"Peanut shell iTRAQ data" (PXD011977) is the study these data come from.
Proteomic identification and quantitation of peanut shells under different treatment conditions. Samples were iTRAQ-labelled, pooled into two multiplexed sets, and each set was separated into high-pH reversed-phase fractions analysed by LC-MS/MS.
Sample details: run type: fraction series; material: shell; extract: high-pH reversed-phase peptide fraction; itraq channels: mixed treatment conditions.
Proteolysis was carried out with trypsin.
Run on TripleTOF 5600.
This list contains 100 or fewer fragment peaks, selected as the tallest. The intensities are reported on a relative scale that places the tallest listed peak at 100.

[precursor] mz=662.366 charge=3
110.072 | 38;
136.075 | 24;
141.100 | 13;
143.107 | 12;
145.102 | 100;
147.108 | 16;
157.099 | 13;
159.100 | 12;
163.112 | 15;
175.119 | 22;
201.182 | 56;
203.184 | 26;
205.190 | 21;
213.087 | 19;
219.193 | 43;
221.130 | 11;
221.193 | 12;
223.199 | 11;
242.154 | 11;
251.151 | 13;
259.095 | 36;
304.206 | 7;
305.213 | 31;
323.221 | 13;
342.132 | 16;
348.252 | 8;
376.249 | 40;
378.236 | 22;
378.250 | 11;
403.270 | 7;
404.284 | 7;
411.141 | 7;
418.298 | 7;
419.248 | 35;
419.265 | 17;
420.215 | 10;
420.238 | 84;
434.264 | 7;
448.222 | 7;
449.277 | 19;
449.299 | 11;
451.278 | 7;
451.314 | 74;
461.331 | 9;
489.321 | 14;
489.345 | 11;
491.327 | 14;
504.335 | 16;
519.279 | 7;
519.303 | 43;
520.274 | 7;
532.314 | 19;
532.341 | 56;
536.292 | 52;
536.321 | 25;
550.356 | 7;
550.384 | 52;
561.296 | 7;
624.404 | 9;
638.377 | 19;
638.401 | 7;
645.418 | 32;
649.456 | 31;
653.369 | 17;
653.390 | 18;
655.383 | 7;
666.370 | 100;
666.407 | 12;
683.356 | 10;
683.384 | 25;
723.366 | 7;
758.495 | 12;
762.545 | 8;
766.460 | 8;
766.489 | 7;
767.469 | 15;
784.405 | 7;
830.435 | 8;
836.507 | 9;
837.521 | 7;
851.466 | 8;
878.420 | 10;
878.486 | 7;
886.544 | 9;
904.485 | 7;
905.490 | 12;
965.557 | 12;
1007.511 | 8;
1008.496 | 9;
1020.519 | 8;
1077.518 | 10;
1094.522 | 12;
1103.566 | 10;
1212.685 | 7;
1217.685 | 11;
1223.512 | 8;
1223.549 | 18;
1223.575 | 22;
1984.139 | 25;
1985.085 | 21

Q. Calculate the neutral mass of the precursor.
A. Neutral mass: 1984.076 Da; formula: (m/z − 1.00728) × 3.

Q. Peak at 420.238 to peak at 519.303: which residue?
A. The residue mass of valine (V) is 99.068, which matches the gap of 99.065.

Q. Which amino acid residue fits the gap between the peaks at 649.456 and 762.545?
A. Here the gap is 113.089, a match for leucine or isoleucine (L/I) with its residue mass of 113.084.

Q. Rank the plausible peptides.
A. (+304.21)-DVFPN(+0.98)ESEIVVK(+304.21), 95%

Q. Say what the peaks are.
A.
ion	m/z
b3	666.370
b1	420.238
y1	451.314
y2	550.384
b2	519.303
whole tag	305.213
y3	649.456
b8	1223.575
parent	1985.085
a3	638.377
b7	1094.522
b7-NH3	1077.518
y4	762.545
b6	1007.511

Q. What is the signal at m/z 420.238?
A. The peak at m/z 420.238 comes from b1, that is, the first residue (D), charge 1+.

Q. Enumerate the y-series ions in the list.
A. y1, y2, y3 and y4.

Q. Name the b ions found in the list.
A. b1, b2, b3, b6, b7 and b8.